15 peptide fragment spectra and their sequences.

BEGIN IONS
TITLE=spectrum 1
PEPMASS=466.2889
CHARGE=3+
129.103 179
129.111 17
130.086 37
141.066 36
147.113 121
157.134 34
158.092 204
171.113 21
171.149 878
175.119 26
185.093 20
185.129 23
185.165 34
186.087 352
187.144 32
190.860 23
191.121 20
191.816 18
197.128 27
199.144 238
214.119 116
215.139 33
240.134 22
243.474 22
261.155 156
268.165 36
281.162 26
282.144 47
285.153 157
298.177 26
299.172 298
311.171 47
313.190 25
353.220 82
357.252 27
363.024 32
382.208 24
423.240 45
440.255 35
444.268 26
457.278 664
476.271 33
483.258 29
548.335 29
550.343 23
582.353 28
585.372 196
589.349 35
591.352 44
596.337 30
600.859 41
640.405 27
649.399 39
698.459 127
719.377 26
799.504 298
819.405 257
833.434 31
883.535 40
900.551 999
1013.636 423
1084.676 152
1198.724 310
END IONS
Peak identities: y1 +K at 147.113 | y2 +N at 261.155 | y4 +PV at 457.278 | y5 +K at 585.372 | y6 +I at 698.459 | y7 +T at 799.504 | y8 +T at 900.551 | y9 +L at 1013.636 | y10 +A at 1084.676 | y11 +N at 1198.724 | y12²⁺ +V at 649.399 | b2 +VV at 199.144 | b3 +N at 313.190 | y1-H2O at 129.103 | y1-NH3 at 130.086 | y4-NH3 at 440.255 | y8-NH3 at 883.535 | y11-NH3²⁺ at 591.352 | a2 at 171.149 | AL-CO internal at 157.134 | NA-CO internal at 158.092 | AL internal at 185.129 | NA internal at 186.087 | LT-CO internal at 187.144 | PV internal at 197.128 | VN internal at 214.119 | LT internal at 215.139 | VNA internal at 285.153 | NAL internal at 299.172 | PVN internal at 311.171
Peptide candidates:
1) VVNALTTIKPVNK (prob. 99%)
Precursor error: -0.1 ppm; Bonds covered: 11 of 12

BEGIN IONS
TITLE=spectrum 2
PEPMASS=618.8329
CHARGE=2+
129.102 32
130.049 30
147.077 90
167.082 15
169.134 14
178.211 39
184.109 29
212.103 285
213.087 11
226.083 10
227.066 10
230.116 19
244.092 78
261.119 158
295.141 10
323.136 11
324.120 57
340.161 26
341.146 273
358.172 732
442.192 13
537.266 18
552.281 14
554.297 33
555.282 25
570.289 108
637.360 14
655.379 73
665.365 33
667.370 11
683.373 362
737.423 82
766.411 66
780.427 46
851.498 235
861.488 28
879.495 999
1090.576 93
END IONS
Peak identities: y1 +Q at 147.077 | y2 +N at 261.119 | y3 +P at 358.172 | y5 +PV at 554.297 | b6 at 570.289 | b7 +I at 683.373 | b8 +P at 780.427 | b9 +V at 879.495 | y1-NH3 at 130.049 | y2-NH3 at 244.092 | y3-H2O at 340.161 | y3-NH3 at 341.146 | y5-NH3 at 537.266 | b6-H2O at 552.281 | b7-H2O at 665.365 | b9-H2O at 861.488 | a7 at 655.379 | a9 at 851.498 | PN-CO internal at 184.109 | PN internal at 212.103 | PTEIPV internal at 637.360
Peptide candidates:
1) KGGPTEIPVPNQ (prob. 99%)
Precursor error: +0.2 ppm; Bonds covered: 6 of 11

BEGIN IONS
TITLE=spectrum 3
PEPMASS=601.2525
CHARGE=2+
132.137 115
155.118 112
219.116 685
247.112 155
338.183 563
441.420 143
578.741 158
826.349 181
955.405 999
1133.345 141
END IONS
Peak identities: y2 +YR at 338.183 | y6 at 826.349 | y7 +E at 955.405 | b2 +M(+15.99)V at 247.112 | a2 at 219.116
Peptide candidates:
1) M(+15.99)VEQNMDYR (prob. 90%)
Precursor error: +0.1 ppm; Bonds covered: 3 of 8

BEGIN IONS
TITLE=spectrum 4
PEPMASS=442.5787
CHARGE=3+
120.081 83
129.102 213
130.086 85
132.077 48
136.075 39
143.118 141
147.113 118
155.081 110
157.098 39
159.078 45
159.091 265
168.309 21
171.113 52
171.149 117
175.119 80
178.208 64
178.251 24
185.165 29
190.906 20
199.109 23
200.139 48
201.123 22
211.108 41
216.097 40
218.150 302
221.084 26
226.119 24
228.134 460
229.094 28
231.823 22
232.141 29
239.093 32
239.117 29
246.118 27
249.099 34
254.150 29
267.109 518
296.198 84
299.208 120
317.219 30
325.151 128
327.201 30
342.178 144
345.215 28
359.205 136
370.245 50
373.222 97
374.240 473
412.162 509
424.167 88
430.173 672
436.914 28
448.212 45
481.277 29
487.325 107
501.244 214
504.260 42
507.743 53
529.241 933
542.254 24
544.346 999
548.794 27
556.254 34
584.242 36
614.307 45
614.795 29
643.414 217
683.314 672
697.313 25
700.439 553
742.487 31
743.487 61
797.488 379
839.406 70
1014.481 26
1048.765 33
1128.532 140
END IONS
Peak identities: y1 +K at 147.113 | y2 +A at 218.150 | y3 +V at 317.219 | y4 +G at 374.240 | y5 +L at 487.325 | y6 +G at 544.346 | y7 +V at 643.414 | y8 +G at 700.439 | y9 +P at 797.488 | b2 +HE at 267.109 | b3 +Y at 430.173 | b4 +V at 529.241 | b6 +PG at 683.314 | b8 +VG at 839.406 | y1-H2O at 129.102 | y1-NH3 at 130.086 | y2-H2O at 200.139 | y2-NH3 at 201.123 | y3-H2O at 299.208 | b2-H2O at 249.099 | b3-H2O at 412.162 | a2 at 239.117 | a4 at 501.244 | GL-CO internal at 143.118 | PG internal at 155.081 | GV internal at 157.098 | GL internal at 171.113 | GLG internal at 228.134 | VPG internal at 254.150 | GVGL internal at 327.201 | PGVGLG internal at 481.277 | imm Y at 136.075
Peptide candidates:
1) HEYVPGVGLGVAK (prob. 99%)
Precursor error: +0.3 ppm; Bonds covered: 11 of 12

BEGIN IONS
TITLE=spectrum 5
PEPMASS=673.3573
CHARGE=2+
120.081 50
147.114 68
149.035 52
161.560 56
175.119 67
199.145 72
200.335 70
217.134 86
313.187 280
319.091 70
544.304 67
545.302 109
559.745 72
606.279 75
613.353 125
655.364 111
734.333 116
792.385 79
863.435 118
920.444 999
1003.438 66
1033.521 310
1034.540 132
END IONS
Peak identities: y1 +R at 175.119 | y6 at 606.279 | y8 +SV at 792.385 | y10 +GA at 920.444 | y11 +I at 1033.521 | b3 +LAQ at 313.187
Peptide candidates:
1) LAQIGASVTASGDR (prob. 90%)
Precursor error: +0.2 ppm; Bonds covered: 5 of 13

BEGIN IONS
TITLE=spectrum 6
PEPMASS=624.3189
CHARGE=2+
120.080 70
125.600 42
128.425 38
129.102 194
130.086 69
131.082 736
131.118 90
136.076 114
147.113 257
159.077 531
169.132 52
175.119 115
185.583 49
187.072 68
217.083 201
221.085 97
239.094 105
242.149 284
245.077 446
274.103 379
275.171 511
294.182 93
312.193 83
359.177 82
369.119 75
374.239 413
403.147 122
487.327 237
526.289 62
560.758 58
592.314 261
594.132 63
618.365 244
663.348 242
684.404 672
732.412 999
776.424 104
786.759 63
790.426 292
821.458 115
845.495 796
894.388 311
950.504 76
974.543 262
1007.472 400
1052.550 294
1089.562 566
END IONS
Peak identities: y1 +K at 147.113 | y3 +GA at 275.171 | y4 +V at 374.239 | y5 +L at 487.327 | y6 +M at 618.365 | y7 +N at 732.412 | y8 +L at 845.495 | y9 +E at 974.543 | y10 +D at 1089.562 | b2 +SA at 159.077 | b3 +D at 274.103 | b4 +E at 403.147 | y1-H2O at 129.102 | y1-NH3 at 130.086 | a2 at 131.082 | AD internal at 187.072 | DE-CO internal at 217.083 | DE internal at 245.077 | LNM internal at 359.177
Peptide candidates:
1) SADELNMLVGAK (prob. 99%)
Precursor error: +0.4 ppm; Bonds covered: 9 of 11

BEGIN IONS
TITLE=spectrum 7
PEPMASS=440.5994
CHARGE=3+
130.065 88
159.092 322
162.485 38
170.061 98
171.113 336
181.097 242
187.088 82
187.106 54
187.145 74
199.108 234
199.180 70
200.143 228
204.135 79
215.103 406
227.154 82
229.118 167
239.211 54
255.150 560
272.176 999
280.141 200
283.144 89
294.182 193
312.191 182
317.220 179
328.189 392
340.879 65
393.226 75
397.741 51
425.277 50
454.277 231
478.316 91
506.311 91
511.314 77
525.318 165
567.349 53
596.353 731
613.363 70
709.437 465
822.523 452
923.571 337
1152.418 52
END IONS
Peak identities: y2 +GK at 204.135 | y3 +L at 317.220 | y4 +H at 454.277 | y5 +A at 525.318 | y6 +A at 596.353 | y7 +I at 709.437 | y8 +L at 822.523 | y9 +T at 923.571 | y10³⁺ +P at 340.879 | y2-NH3 at 187.106 | a2 at 272.176 | LG internal at 171.113 | PT-H2O internal at 181.097 | PT internal at 199.108 | AAH internal at 280.141 | LPT-H2O internal at 294.182 | LPT internal at 312.191 | IAAH internal at 393.226 | LPTL internal at 425.277 | PTLIAA internal at 567.349 | imm W at 159.092
Peptide candidates:
1) WLPTLIAAHLGK (prob. 99%)
Precursor error: +0.2 ppm; Bonds covered: 9 of 11

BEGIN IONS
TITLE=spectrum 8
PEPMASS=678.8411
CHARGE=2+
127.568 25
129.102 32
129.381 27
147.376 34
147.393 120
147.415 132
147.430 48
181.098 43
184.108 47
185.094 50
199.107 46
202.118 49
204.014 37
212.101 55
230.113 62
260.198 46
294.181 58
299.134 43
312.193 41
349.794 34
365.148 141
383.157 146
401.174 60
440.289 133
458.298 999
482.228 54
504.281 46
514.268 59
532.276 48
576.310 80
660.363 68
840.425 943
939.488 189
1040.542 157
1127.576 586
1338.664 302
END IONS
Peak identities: y5 at 576.310 | y7 +YT at 840.425 | y8 +V at 939.488 | y9 +T at 1040.542 | y10 +S at 1127.576 | b2 +QT at 230.113 | b2-H2O at 212.101 | b3-H2O at 299.134 | b4-NH3 at 401.174 | a2 at 202.118
Peptide candidates:
1) QTSTVYTSNSIR (prob. 90%)
Precursor error: -0.3 ppm; Bonds covered: 5 of 11

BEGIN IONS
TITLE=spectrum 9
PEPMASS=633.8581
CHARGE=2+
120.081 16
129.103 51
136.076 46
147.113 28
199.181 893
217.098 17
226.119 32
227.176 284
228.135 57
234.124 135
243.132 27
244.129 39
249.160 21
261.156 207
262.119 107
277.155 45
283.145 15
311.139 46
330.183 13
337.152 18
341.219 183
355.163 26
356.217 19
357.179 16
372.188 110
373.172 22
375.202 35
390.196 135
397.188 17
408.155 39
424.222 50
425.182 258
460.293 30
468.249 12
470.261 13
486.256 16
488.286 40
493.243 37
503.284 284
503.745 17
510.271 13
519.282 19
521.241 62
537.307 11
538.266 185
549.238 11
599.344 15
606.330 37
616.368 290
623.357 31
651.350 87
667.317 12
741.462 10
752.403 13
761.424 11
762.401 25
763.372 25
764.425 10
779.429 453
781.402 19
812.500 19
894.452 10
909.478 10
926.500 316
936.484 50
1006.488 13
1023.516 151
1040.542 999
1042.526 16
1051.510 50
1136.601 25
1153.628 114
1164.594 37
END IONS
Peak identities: y1 +K at 147.113 | y2 +N at 261.156 | y3 +E at 390.196 | y4 +L at 503.284 | y5 +L at 616.368 | y6 +Y at 779.429 | y7 +F at 926.500 | y8 +N at 1040.542 | y9 +I at 1153.628 | b2 +LI at 227.176 | b3 +N at 341.219 | b4 +F at 488.286 | b5 +Y at 651.350 | y1-H2O at 129.103 | y2-NH3 at 244.129 | y3-H2O at 372.188 | y3-NH3 at 373.172 | y4-NH3 at 486.256 | y5-NH3 at 599.344 | y6-H2O at 761.424 | y6-NH3 at 762.401 | y7-NH3 at 909.478 | y8-NH3 at 1023.516 | y9-NH3 at 1136.601 | a2 at 199.181 | a4 at 460.293 | a5 at 623.357 | IN internal at 228.135 | NF-CO internal at 234.124 | LE internal at 243.132 | YL-CO internal at 249.160 | NF internal at 262.119 | YL internal at 277.155 | FY-CO internal at 283.145 | FY internal at 311.139 | LLE internal at 356.217 | LEN internal at 357.179 | INF internal at 375.202 | FYL internal at 424.222 | NFY internal at 425.182 | LLEN internal at 470.261 | YLLE internal at 519.282 | FYLL internal at 537.307 | INFY internal at 538.266 | imm F at 120.081 | imm Y at 136.076
Peptide candidates:
1) LINFYLLENK (prob. 99%)
Precursor error: -0.3 ppm; Bonds covered: 9 of 9

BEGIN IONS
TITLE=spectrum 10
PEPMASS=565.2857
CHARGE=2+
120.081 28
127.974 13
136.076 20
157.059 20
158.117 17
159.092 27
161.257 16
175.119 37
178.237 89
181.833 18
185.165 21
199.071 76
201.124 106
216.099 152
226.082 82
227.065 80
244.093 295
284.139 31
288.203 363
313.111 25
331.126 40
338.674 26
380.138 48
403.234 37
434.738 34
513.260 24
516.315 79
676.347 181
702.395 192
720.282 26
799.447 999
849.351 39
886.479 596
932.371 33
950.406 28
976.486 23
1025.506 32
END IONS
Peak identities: y1 +R at 175.119 | y2 +L at 288.203 | y3 +D at 403.234 | y4 +L at 516.315 | y5 +W at 702.395 | y6 +P at 799.447 | y7 +S at 886.479 | b2 +NE at 244.093 | b3 +S at 331.126 | y7-H2O²⁺ at 434.738 | b2-H2O at 226.082 | b2-NH3 at 227.065 | b3-H2O at 313.111 | a2 at 216.099 | PW internal at 284.139 | imm W at 159.092
Peptide candidates:
1) NESPWLDLR (prob. 99%)
Precursor error: +0.4 ppm; Bonds covered: 7 of 8

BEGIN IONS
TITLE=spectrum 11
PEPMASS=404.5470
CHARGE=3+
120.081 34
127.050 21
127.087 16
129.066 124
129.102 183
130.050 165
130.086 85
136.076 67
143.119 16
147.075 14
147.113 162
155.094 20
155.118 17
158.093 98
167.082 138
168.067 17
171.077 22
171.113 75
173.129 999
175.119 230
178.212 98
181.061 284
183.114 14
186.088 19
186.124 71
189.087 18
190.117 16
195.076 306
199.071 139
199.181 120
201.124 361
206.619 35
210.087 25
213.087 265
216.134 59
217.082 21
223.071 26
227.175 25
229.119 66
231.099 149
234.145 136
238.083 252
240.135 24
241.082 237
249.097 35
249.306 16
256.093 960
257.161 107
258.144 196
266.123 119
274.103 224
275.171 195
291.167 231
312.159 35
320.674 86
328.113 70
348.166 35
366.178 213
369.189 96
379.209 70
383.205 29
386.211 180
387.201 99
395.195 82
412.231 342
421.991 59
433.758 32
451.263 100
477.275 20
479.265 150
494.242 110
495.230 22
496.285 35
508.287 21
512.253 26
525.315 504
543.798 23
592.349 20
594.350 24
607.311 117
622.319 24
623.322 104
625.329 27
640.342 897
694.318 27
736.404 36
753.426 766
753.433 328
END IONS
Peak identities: y1 +K at 147.113 | y2 +Q at 275.171 | y3 +H at 412.231 | y3²⁺ at 206.619 | y4 +L at 525.315 | y5 +D at 640.342 | y5²⁺ at 320.674 | y6 +L at 753.426 | y7²⁺ +L at 433.758 | y8²⁺ +S at 477.275 | y1-H2O at 129.102 | y1-NH3 at 130.086 | y2-H2O at 257.161 | y2-NH3 at 258.144 | y4-NH3 at 508.287 | y5-NH3²⁺ at 312.159 | y6-NH3 at 736.404 | b2-H2O at 241.082 | b3-H2O at 328.113 | a2 at 231.099 | DLH internal at 366.178 | LHQ internal at 379.209 | LDLH internal at 479.265
Peptide candidates:
1) EESLLDLHQK (prob. 99%)
Precursor error: -0.2 ppm; Bonds covered: 8 of 9

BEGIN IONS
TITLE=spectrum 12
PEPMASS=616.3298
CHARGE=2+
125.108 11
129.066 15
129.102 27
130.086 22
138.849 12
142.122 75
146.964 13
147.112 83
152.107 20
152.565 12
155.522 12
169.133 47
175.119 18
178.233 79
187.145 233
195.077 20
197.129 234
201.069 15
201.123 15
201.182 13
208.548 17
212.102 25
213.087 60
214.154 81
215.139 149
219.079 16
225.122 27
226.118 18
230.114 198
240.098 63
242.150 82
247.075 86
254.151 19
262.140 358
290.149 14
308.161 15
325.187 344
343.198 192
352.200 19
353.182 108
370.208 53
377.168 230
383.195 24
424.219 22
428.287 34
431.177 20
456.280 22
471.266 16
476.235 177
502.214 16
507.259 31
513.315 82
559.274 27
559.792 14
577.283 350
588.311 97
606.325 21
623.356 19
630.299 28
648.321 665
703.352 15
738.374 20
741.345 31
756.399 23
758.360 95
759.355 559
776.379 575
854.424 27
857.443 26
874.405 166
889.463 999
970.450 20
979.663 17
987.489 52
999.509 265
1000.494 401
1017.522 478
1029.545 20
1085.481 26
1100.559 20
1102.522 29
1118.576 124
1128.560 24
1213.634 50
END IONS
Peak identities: y1 +K at 147.112 | y2 +D at 262.140 | y3 +D at 377.168 | y4 +V at 476.235 | y5 +T at 577.283 | y6 +A at 648.321 | y7 +Q at 776.379 | y8 +L at 889.463 | y9 +Q at 1017.522 | y10 +T at 1118.576 | y10²⁺ at 559.792 | b2 +LT at 215.139 | b3 +Q at 343.198 | b4 +L at 456.280 | y1-H2O at 129.102 | y1-NH3 at 130.086 | y5-H2O at 559.274 | y7-NH3 at 759.355 | y9-H2O at 999.509 | y9-NH3 at 1000.494 | y10-H2O at 1100.559 | b2-H2O at 197.129 | b3-H2O at 325.187 | a2 at 187.145 | a4 at 428.287 | TV internal at 201.123 | TQ-H2O internal at 212.102 | QL-CO internal at 214.154 | TQ internal at 230.114 | QL internal at 242.150 | QLQ internal at 370.208 | TVDD internal at 431.177
Peptide candidates:
1) LTQLQATVDDK (prob. 99%)
Precursor error: -0.4 ppm; Bonds covered: 10 of 10

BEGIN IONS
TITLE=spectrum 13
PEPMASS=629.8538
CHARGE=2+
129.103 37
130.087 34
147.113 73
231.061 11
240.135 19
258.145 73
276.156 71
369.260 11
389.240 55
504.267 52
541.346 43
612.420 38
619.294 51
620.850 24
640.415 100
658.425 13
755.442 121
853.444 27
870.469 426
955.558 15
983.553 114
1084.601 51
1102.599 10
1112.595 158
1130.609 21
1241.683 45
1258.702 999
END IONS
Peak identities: y1 +K at 147.113 | y2 +E at 276.156 | y3 +I at 389.240 | y9 at 1130.609 | b2 +KE at 258.145 | b7 at 870.469 | b8 +I at 983.553 | b9 +E at 1112.595 | y1-H2O at 129.103 | y1-NH3 at 130.087 | y6-H2O at 755.442 | b2-H2O at 240.135 | b7-NH3 at 853.444 | a8 at 955.558 | a9 at 1084.601 | prec-H2O²⁺ at 620.850 | prec at 1258.702 | RVI internal at 369.260
Peptide candidates:
1) KEVEERVIEK (prob. 95%)
Precursor error: +0.1 ppm; Bonds covered: 5 of 9

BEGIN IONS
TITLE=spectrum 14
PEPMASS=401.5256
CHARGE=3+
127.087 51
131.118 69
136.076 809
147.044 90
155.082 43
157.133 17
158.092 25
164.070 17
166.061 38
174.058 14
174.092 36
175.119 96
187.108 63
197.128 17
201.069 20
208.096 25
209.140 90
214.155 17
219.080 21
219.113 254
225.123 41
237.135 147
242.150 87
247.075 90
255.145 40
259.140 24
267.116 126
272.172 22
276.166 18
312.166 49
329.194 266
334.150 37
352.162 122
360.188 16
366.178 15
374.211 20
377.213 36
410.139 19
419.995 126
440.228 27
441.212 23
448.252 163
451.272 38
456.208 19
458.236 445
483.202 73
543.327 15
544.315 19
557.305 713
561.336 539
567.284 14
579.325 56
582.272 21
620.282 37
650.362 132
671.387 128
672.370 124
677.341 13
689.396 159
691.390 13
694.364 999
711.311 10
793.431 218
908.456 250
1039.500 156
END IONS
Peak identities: y1 +R at 175.119 | y2 +P at 272.172 | y3 +G at 329.194 | y4 +E at 458.236 | y5 +V at 557.305 | y6 +H at 694.364 | y7 +V at 793.431 | y8 +D at 908.456 | y9 +M at 1039.500 | b3 +YMD at 410.139 | y1-NH3 at 158.092 | y2-NH3 at 255.145 | y3-NH3 at 312.166 | y4-H2O at 440.228 | y4-NH3 at 441.212 | y6-NH3 at 677.341 | a2 at 267.116 | GP-CO internal at 127.087 | GP internal at 155.082 | VH-CO internal at 209.140 | MD-CO internal at 219.080 | VH internal at 237.135 | MD internal at 247.075 | DVH internal at 352.162 | HVE internal at 366.178 | MDVH internal at 483.202 | imm Y at 136.076
Peptide candidates:
1) YMDVHVEGPR (prob. 99%)
Precursor error: -0.0 ppm; Bonds covered: 9 of 9

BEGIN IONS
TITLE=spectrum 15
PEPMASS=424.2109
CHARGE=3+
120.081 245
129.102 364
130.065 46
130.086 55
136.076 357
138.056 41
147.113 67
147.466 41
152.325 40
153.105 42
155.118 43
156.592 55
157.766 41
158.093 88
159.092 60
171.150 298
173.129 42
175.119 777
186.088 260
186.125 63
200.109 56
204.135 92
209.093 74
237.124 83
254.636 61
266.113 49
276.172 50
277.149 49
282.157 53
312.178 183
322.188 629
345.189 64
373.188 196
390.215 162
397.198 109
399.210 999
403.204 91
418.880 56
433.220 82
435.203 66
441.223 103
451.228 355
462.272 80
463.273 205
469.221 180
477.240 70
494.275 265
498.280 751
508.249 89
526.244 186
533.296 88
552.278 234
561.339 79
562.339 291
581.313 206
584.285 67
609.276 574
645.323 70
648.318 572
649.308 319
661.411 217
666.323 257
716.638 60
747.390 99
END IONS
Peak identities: y1 +R at 175.119 | y2 +F at 322.188 | y3 +E at 451.228 | y4 +T at 552.278 | y5 +N at 666.323 | b2 +KF at 276.172 | b3 +N at 390.215 | y1-NH3 at 158.093 | y3-H2O at 433.220 | y5-H2O at 648.318 | b3-NH3 at 373.188 | imm F at 120.081
Peptide candidates:
1) KFNSQNTEFR (prob. 99%)
Precursor error: +0.5 ppm; Bonds covered: 7 of 9

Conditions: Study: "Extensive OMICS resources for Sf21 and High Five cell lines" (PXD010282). Organisms in this study: Spodoptera frugiperda and Trichoplusia ni. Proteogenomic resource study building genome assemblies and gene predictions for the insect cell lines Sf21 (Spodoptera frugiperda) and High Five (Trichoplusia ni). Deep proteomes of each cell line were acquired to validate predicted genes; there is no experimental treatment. The peptides come from proteins digested with trypsin. The peak lists were processed by MaxQuant, which moves fragments of known charge to their 1+ m/z.